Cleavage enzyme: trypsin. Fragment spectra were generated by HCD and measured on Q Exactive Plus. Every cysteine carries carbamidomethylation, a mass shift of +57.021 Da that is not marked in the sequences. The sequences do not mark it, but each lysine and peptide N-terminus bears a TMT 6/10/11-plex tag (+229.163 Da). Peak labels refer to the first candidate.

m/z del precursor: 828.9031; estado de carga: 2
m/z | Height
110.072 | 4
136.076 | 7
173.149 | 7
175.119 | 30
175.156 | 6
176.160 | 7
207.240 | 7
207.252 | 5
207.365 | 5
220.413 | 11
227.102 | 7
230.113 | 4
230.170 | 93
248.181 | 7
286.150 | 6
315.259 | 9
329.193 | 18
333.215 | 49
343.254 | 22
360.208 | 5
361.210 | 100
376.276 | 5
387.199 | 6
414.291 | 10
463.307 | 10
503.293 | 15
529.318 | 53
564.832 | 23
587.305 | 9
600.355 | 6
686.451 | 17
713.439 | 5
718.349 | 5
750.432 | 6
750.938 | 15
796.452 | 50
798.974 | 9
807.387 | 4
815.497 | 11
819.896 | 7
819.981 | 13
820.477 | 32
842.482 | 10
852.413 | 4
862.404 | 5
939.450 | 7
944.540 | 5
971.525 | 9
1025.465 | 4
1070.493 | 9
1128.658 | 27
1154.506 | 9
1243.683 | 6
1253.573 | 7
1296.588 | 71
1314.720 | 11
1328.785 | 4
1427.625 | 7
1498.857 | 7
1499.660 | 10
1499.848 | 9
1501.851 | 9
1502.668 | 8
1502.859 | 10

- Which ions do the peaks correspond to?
    175.119 y1 +R
  503.293 y4 +VTQ
  852.413 y7 +GYE
  939.450 y8 +S
  1070.493 y9 +M
  1296.588 y11 +PE
  361.210 b1 +M
  587.305 b3 +PE
  718.349 b4 +M
  862.404 b6 +SG
  1025.465 b7 +Y
  1154.506 b8 +E
  1253.573 b9 +V
  286.150 y2-NH3
  387.199 y3-NH3
  333.215 a1
  819.896 prec-H2O^2
  136.076 imm Y
  230.170 tag ion

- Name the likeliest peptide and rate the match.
  MPEMSGYEVTQR
Probability correct: 99%
Probably co-isolated: LADALEEKPGR (2+, m/z 828.99): y3 329.193, b2 414.291, b3 529.318, b4 600.355, y4 686.451, b5 713.439, y5 815.497, b6 842.482, y6 944.540, b7 971.525, y8 1128.658, y9 1243.683, y10 1314.720, b8 1328.785